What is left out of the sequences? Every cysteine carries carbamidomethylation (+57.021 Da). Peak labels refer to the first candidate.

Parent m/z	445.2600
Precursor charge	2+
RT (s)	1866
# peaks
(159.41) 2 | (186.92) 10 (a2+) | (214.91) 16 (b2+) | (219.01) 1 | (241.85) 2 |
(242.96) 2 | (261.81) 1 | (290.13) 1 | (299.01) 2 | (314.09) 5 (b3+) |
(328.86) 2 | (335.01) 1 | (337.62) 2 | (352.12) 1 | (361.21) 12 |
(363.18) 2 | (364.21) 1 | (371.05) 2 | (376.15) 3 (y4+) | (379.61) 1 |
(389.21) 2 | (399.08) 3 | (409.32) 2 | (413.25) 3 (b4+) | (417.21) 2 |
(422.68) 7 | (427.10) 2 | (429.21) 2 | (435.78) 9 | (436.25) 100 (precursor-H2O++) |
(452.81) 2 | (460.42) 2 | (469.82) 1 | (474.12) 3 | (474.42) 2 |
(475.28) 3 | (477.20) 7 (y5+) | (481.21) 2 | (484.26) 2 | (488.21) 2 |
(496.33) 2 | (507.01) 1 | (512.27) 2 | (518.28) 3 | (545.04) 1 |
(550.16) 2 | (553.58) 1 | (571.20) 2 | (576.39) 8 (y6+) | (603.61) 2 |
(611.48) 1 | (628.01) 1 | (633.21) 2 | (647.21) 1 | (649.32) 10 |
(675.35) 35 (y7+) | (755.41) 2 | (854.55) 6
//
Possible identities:
* TIVVTGGSR (prob. 0.99)
Theoretical neutral mass: 888.5029 Da; Precursor mass error: +2.9 ppm; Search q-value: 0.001; Source protein: 3-oxoacyl-[acyl-carrier-protein] reductase (fabG, A0A975GUB5); Protein positions: 8-16; Neutral mass: 888.505 Da; Order taken from the database: T1-I2, G6-R9

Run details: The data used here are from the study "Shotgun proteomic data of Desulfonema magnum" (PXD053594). The sample was prepared from Desulfonema magnum str. Montpellier. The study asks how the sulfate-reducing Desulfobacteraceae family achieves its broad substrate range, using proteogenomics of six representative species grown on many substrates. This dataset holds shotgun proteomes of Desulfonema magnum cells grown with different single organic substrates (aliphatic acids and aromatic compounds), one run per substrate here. Cell pellets lysed in urea/thiourea buffer, reduced, alkylated, in-solution trypsin digest (1 µg); nanoLC trap-column with 25 cm C18 column, 240 min gradient; captive spray ESI, amaZon speed ETD ion trap, positive mode, top-20 MS/MS. Experimental condition: material: cells; medium: 3-phenylpropanoate; extract: whole-cell lysate, in-solution tryptic digest (shotgun). The digesting enzyme was trypsin. MS used: Bruker Daltonics amaZon series. Fragment tolerance: 0.5 m/z.